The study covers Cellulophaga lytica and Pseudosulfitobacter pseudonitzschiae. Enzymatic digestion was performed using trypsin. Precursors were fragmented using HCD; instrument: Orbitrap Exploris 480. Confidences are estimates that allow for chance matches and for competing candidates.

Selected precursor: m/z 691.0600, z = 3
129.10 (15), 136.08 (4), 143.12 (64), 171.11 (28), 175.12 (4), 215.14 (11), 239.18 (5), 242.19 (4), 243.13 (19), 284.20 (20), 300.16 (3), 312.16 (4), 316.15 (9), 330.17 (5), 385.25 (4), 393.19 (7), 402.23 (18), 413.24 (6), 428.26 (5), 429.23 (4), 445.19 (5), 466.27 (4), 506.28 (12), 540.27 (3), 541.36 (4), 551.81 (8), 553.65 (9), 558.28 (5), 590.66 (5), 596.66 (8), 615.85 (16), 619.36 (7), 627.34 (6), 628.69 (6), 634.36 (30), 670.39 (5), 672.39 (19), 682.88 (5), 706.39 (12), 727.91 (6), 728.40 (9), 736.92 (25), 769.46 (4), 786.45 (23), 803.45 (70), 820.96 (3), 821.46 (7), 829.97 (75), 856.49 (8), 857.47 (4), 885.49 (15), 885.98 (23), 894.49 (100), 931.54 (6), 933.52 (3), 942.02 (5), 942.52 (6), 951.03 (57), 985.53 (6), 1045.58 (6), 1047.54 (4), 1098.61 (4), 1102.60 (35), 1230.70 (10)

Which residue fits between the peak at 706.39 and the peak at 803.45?
The difference is 97.06, which corresponds to proline (P), residue mass 97.05.

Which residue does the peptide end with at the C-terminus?
Arginine (R).

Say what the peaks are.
{"175.12": "y1", "393.19": "y3", "506.28": "y4", "619.36": "y5", "706.39": "y6", "803.45": "y7", "402.23": "y7^2", "931.54": "y8", "466.27": "y8^2", "1045.58": "y9", "1102.60": "y10", "551.81": "y10^2", "1230.70": "y11", "615.85": "y11^2", "672.39": "y12^2", "736.92": "y13^2", "786.45": "y14^2", "829.97": "y15^2", "894.49": "y16^2", "596.66": "y16^3", "951.03": "y17^2", "634.36": "y17^3", "171.11": "b2", "284.20": "b3", "413.24": "b4", "727.91": "y13-H2O^2", "728.40": "y13-NH3^2", "820.96": "y15-H2O^2", "821.46": "y15-NH3^2", "885.49": "y16-H2O^2", "885.98": "y16-NH3^2", "942.02": "y17-H2O^2", "942.52": "y17-NH3^2", "143.12": "a2", "385.25": "a4", "215.14": "int(IE-CO)", "242.19": "int(LK)", "243.13": "int(IE)", "312.16": "int(IES-H2O)", "316.15": "int(ESV)", "330.17": "int(IES)", "428.26": "int(KGNK)", "445.19": "int(ESVE)"}

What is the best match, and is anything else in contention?
GIIESVELKGNKPSIIMSR, probability 99%